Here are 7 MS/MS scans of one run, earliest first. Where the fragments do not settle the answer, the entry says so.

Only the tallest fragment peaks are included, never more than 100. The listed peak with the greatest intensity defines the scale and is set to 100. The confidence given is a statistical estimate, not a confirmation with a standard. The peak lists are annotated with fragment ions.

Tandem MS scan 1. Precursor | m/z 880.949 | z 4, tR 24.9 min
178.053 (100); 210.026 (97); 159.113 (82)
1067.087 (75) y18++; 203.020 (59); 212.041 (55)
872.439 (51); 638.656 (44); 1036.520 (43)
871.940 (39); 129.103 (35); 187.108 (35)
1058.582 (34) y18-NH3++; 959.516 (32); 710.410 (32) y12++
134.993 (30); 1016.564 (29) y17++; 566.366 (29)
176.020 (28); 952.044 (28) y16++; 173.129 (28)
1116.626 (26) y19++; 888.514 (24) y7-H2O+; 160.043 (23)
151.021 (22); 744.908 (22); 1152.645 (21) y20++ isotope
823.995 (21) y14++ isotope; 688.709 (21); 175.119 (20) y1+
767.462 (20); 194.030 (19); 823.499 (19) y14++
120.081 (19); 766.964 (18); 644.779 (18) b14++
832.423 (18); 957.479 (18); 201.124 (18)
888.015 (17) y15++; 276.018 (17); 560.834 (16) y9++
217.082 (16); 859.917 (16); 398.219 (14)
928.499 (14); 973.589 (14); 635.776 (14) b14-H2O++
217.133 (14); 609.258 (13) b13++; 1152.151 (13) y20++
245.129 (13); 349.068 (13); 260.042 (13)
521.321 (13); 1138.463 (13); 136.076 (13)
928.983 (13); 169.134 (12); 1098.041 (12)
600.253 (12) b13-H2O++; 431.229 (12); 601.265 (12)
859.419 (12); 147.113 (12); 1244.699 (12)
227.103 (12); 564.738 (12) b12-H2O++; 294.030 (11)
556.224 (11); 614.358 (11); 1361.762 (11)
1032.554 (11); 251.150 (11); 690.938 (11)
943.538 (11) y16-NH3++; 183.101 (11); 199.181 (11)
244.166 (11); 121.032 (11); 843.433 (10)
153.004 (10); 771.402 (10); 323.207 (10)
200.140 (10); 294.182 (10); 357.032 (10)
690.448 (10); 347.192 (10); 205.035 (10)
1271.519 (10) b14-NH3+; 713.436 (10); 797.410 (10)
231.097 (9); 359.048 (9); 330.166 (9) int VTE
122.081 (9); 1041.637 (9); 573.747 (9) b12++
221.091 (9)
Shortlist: {"QGPPHTPDDGSGAAVTEQELLALDTIRPEHVLR as its M+1 isotope": 0.85, "something else": 0.15}
Calculated monoisotopic mass: 3518.7754 Da
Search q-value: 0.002
Protein: Protein unc-119 homolog B (Unc119b, Q8C4B4)
Residues whose order the peaks leave open: Q1-G12, A22-D24, T25-L32

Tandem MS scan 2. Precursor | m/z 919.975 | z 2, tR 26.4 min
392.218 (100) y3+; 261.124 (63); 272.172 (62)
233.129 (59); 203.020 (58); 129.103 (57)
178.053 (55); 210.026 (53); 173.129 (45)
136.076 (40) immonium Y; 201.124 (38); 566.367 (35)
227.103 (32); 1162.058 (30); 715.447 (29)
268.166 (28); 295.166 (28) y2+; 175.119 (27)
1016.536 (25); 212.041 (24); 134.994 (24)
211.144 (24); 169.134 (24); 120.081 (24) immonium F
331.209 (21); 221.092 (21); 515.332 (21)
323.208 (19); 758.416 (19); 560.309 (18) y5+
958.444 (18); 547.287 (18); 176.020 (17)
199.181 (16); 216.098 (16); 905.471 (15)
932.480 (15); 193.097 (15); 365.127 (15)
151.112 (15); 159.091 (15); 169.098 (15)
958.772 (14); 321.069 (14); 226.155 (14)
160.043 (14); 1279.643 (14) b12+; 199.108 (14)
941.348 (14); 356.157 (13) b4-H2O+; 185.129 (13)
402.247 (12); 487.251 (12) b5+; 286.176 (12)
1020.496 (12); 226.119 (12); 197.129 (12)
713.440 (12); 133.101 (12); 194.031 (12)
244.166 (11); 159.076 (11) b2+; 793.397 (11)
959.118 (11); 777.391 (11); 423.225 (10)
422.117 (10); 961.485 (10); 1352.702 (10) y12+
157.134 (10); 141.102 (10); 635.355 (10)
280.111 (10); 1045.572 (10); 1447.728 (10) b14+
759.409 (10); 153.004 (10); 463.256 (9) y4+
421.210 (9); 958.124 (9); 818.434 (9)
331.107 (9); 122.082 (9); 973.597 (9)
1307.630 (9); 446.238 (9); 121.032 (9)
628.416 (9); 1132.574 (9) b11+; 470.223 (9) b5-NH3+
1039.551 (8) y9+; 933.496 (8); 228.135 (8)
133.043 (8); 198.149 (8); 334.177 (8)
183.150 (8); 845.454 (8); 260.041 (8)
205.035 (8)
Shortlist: {"SATNLGQQGKFFPAPYL": 0.99}
Calculated monoisotopic mass: 1837.9363 Da
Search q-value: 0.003
Protein: Rac GTPase-activating protein 1 (Racgap1, Q9WVM1)
Residues whose order the peaks leave open: S1-A2, T3-L5, G6-Q8, G9-F11, Y16-L17

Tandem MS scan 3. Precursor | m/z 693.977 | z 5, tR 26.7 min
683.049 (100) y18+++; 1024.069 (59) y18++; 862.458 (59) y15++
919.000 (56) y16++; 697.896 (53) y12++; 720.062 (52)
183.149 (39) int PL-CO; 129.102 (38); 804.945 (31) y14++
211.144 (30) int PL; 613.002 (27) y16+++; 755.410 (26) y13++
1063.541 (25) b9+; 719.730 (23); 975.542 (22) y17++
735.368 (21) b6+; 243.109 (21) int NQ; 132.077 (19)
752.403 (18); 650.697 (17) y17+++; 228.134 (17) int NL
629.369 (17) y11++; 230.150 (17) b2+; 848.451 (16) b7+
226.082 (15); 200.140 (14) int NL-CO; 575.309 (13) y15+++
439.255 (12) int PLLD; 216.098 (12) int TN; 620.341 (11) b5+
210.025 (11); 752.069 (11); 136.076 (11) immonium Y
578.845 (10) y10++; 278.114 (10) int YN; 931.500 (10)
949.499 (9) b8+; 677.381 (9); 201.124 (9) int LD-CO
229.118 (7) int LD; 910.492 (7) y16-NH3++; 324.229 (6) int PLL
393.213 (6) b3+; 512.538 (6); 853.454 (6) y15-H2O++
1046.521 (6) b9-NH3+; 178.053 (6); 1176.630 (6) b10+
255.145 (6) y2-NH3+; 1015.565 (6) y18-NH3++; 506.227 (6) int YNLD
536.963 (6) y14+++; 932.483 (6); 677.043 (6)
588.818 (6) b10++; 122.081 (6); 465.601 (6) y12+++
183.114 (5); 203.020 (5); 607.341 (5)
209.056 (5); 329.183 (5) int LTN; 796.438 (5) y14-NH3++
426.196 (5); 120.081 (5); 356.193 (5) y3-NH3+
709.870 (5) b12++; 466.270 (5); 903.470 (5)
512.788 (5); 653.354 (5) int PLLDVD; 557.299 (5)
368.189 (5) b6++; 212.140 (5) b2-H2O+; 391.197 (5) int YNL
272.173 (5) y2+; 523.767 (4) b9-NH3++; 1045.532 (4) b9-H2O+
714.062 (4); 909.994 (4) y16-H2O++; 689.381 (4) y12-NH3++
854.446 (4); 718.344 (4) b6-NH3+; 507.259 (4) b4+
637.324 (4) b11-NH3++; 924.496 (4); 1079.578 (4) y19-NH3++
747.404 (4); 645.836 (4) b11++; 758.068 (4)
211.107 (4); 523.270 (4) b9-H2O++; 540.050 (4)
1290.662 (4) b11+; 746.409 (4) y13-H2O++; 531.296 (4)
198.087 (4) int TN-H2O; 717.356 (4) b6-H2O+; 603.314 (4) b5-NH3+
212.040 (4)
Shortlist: {"TKYNLDLTNLNQPLLDVDHTSSRLNLLTPR as its M+1 isotope": 0.99}
Calculated monoisotopic mass: 3463.8423 Da
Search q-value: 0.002
Protein: Endoribonuclease Dicer (Dicer1, Q8R418)
Residues whose order the peaks leave open: T1-K2, S21-T28, P29-R30

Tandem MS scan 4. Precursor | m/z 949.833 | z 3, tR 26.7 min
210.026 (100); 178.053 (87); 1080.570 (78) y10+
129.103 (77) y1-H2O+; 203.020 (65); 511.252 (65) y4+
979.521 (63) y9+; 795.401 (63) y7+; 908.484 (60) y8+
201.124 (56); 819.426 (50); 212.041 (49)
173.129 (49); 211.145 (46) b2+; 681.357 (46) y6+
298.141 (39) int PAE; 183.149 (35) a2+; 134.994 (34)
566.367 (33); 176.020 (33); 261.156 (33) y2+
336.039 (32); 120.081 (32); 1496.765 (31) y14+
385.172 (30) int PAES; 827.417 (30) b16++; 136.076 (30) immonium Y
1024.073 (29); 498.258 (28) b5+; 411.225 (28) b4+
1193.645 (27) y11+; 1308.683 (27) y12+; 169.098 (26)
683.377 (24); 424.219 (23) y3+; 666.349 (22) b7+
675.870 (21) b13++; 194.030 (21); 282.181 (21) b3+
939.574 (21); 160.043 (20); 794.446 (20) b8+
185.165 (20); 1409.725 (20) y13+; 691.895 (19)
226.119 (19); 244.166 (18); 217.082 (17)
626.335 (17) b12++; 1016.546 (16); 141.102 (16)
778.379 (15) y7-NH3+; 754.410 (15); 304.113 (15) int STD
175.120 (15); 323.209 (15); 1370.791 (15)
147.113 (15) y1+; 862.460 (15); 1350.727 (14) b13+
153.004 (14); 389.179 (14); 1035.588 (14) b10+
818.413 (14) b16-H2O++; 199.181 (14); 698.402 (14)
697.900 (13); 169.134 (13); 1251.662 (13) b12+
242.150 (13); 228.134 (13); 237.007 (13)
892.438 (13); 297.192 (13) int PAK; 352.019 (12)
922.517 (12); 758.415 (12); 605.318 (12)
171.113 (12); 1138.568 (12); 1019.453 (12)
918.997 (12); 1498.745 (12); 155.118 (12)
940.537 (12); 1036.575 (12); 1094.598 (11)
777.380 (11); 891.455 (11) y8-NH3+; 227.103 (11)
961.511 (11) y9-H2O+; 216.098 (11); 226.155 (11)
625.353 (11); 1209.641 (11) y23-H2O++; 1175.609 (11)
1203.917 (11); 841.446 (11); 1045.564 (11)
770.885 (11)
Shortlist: {"LPAESPAKLQSEVSTDLTAINGLSYNK as its M+1 isotope": 0.99}
Calculated monoisotopic mass: 2845.4709 Da
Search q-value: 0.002
Protein: Endoribonuclease Dicer (Dicer1, Q8R418)
Residues whose order the peaks leave open: L1-P2, P6-A7, L9-Q10, S11-E12, G22-L23

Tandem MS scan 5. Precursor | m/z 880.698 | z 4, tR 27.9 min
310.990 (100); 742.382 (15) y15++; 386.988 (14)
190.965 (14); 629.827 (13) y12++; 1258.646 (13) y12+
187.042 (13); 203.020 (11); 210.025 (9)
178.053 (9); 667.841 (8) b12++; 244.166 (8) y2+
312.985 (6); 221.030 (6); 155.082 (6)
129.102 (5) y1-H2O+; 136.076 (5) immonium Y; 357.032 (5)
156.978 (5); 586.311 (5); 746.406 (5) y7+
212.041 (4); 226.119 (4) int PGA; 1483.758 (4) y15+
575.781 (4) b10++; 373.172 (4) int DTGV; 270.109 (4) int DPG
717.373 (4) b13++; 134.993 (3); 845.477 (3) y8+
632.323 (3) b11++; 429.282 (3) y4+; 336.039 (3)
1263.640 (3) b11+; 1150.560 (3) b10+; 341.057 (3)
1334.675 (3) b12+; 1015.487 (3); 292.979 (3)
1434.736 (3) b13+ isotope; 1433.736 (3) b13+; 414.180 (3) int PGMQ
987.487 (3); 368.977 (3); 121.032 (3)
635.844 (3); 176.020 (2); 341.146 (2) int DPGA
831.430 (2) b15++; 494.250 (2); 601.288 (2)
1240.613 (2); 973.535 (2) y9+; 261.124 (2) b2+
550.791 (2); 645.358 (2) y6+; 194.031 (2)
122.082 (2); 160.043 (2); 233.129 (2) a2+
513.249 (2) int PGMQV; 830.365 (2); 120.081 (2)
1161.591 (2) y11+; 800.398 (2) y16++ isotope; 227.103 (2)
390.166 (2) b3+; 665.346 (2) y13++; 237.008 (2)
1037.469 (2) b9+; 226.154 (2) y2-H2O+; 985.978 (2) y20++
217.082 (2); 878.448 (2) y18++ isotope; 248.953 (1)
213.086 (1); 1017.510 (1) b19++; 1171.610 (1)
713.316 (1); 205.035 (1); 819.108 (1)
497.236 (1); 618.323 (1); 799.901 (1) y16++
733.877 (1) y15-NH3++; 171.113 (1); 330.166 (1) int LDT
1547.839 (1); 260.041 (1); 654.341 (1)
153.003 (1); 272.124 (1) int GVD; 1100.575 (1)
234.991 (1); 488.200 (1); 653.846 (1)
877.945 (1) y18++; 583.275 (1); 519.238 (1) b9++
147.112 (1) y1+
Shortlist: {"YPEYDGRGVLIAVLDTGVDPGAPGMQVTTDGKPK as its M+3 isotope": 0.99}
Calculated monoisotopic mass: 3515.7606 Da
Residues whose order the peaks leave open: Y1-P2, Y4-V9, G17-V18, P20-G21, G24-M25, T29-D30, G31-K32

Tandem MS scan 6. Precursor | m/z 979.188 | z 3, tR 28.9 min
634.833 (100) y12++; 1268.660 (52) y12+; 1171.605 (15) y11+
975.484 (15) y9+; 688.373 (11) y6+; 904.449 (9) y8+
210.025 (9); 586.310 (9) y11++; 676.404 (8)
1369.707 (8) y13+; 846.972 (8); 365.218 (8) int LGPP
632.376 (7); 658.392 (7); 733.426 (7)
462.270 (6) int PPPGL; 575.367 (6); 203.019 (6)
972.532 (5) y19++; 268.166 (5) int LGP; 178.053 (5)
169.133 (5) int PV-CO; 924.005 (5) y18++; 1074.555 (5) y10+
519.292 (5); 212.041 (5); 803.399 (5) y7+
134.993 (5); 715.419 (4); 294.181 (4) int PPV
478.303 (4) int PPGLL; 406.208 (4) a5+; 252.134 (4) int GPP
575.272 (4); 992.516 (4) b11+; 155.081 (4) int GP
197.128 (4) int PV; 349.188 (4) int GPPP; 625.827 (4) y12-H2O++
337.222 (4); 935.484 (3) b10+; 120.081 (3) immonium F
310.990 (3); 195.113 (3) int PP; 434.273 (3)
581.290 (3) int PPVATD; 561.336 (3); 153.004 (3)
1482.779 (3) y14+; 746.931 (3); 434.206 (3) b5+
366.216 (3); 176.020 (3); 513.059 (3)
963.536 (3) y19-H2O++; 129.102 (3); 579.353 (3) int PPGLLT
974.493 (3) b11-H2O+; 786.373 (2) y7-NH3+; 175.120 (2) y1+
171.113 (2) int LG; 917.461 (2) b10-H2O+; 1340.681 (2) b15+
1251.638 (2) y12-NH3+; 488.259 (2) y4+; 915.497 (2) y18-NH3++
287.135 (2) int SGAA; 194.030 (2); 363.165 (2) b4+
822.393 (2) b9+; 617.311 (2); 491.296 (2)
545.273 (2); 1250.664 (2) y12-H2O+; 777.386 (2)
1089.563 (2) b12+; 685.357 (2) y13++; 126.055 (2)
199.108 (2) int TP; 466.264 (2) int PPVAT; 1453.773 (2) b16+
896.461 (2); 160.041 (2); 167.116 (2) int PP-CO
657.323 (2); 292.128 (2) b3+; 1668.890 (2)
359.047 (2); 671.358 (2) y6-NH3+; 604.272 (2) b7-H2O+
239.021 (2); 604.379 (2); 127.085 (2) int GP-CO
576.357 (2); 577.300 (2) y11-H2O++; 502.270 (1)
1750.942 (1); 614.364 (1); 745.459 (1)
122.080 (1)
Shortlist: {"FSGAASTSLLGPPPGLLTPPVATDLSQNAR": 0.99}
Calculated monoisotopic mass: 2934.5451 Da
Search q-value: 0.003
Protein: Cell cycle and apoptosis regulator protein 2 (Ccar2, Q8VDP4)
Residues whose order the peaks leave open: F1-G3, S6-L9, P13-G15, L25-S26, Q27-A29

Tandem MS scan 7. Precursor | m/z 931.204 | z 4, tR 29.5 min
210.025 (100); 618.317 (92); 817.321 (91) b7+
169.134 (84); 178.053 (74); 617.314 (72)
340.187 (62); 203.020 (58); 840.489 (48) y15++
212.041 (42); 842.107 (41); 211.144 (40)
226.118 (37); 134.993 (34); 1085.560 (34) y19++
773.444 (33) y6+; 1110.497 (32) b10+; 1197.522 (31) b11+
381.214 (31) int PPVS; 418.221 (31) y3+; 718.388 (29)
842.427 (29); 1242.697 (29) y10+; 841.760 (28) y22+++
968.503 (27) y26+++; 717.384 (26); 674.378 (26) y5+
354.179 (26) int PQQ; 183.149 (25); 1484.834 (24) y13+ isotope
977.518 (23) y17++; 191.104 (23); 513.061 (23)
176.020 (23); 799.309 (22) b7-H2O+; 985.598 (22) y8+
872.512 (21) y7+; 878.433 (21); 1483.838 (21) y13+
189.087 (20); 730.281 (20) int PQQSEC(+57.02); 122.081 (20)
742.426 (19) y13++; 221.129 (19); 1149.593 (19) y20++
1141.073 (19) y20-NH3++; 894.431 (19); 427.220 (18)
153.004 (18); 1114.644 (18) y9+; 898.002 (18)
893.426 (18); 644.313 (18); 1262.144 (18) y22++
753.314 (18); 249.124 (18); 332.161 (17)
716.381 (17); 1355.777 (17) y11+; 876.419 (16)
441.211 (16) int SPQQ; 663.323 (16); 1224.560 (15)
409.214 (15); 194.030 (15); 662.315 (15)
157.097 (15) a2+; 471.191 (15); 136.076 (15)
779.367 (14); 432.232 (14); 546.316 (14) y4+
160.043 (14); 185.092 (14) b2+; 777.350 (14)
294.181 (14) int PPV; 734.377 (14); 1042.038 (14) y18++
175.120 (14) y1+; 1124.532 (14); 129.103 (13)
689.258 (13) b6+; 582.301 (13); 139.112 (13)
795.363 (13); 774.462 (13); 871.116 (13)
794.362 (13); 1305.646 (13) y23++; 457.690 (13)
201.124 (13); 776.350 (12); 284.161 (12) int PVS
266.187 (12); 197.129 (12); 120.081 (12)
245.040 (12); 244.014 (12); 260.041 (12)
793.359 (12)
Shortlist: {"SPPMEM(+15.99)QPPVSPQQSEC(+57.02)NPVGALQELVVQKGWR as its M+2 isotope": 0.55, "SPPM(+15.99)EMQPPVSPQQSEC(+57.02)NPVGALQELVVQKGWR as its M+2 isotope": 0.40}
Positional isomers that this scan does not fully resolve.
Protein: RISC-loading complex subunit TARBP2 (Tarbp2, P97473)

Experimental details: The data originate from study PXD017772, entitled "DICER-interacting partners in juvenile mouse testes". Sample: Mus musculus. Sample details: material: testis lysate; time: 17-18 days postpartum; treatment: anti-DICER immunoprecipitation; extract: immunoprecipitate, on-bead trypsin digest. The sample was digested using trypsin. MS instrument: Q Exactive HF-X | fragmentation: HCD.